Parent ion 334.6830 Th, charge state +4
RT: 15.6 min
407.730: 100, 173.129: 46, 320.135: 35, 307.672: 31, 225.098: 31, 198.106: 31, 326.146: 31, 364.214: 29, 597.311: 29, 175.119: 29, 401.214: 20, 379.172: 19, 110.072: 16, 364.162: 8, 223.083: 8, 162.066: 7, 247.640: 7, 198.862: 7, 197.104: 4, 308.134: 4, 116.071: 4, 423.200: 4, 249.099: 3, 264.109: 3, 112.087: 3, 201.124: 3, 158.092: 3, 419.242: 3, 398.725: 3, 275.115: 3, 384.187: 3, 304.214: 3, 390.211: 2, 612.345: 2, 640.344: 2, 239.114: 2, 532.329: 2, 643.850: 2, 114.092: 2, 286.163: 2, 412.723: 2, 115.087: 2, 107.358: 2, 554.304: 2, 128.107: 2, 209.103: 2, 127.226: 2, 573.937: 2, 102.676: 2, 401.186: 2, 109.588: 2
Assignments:
| m/z | ion |
|---|---|
| 110.072 | immonium H |
| 112.087 | immonium R-NH3 |
| 158.092 | y1-NH3 |
| 173.129 | internal SL-CO |
| 175.119 | y1 |
| 197.104 | a2 |
| 201.124 | internal SL |
| 225.098 | b2 |
| 239.114 | internal HT |
| 307.672 | y5^2 |
| 308.134 | b3-H2O |
| 326.146 | b3 |
| 364.214 | y6^2 |
| 384.187 | y3-NH3 |
| 398.725 | y7-H2O^2 |
| 401.214 | y3 |
| 407.730 | y7^2 |
| 423.200 | b4 |
| 597.311 | y5-NH3 |
Sequence: SHTPVSLGRPER
Assignment confidence: almost certain, 99%
Close rivals: none close
Formula: C56H94N20O18
Share of listed intensity explained: 69%
Bonds covered: 8 of 11
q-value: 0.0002
Source protein: Tubulointerstitial nephritis antigen-like (TINAGL1, Q9GZM7)
Residues: 382-393
Species: Homo sapiens
Specificity: one end was not made by the enzyme

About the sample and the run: Sample organism: Homo sapiens. Sample conditions: material: brain microvessels; extract: tryptic peptides (FASP). Digest: trypsin. Instrument: Q Exactive HF (fragmentation by HCD).